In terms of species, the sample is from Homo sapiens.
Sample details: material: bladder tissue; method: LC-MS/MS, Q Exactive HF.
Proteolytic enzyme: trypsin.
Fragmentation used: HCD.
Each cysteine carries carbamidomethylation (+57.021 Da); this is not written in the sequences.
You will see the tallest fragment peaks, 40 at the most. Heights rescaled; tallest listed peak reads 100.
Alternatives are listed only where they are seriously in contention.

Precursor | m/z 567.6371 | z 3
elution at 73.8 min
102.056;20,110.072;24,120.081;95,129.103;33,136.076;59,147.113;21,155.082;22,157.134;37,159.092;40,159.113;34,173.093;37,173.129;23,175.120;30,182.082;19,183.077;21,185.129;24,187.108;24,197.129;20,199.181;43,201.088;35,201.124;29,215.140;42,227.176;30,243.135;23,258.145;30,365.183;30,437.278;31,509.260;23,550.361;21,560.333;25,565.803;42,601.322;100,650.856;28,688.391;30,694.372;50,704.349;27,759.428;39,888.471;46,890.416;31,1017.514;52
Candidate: EALSVALEEAQAWRK
Reliability: 0.99
Error: +0.1 ppm; Intensity explained: 65%; Neutral mass: 1699.889 Da
Interpreted peaks:
a1: 102.056
y1-H2O: 129.103
y1: 147.113
internal-AL-CO: 157.134
Imm-W: 159.092
internal-SV-CO: 159.113
a2: 173.093
internal-LS-CO: 173.129
b2-H2O: 183.077
internal-AL: 185.129
internal-SV: 187.108
b2: 201.088
internal-LS: 201.124
internal-LE-CO: 215.140
internal-LE: 243.135
internal-SVA: 258.145
y8++: 509.260
y4: 560.333
y9++: 565.803
y10++: 601.322
y11++: 650.856
y5: 688.391
y12++: 694.372
y6: 759.428
y7: 888.471
y8: 1017.514